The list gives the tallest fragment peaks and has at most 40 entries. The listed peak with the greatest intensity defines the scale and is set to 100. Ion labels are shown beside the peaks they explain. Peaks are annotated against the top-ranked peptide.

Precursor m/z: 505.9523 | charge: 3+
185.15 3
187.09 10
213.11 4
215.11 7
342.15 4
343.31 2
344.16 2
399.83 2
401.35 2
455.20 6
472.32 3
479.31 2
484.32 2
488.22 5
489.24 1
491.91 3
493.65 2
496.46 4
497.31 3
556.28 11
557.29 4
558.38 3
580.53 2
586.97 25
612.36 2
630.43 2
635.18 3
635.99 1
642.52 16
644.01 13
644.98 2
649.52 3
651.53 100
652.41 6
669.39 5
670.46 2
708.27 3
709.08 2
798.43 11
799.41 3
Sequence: no peptide assigned
Precursor neutral mass: 1514.835 Da

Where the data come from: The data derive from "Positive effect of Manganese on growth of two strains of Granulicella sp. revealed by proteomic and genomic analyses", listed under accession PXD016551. Sample species: Granulicella sp. Sample details: strain: WH15; genome: CP042596; material: cells (cytosolic protein extract); time: day 4 of growth; medium: PSYL5 medium. The protease used was trypsin. For these measurements the instrument was LTQ Orbitrap Velos and fragmentation was done by CID. Fragments were measured at unit resolution, so match them within 0.5 m/z.